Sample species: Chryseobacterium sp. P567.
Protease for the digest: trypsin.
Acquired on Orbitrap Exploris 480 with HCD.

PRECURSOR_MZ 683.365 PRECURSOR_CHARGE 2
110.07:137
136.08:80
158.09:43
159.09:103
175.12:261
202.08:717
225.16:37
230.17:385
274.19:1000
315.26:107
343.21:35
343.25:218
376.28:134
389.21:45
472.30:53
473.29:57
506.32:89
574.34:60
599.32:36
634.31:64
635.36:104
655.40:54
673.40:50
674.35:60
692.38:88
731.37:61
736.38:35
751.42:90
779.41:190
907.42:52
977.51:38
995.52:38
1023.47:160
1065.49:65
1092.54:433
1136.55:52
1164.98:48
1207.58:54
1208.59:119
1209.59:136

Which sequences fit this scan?
1) (tmt)-IYEGSPTN(deam)VR, probability 99%

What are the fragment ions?
mz,ion
175.12,y_1
274.19,y_2
389.21,y_3
674.35,y_6
731.37,y_7
1023.47,y_9
343.25,b_1
506.32,b_2
635.36,b_3
692.38,b_4
779.41,b_5
977.51,b_7
1092.54,b_8
158.09,y_1-NH3
315.26,a_1
751.42,a_5
136.08,imm(Y)
230.17,tag ion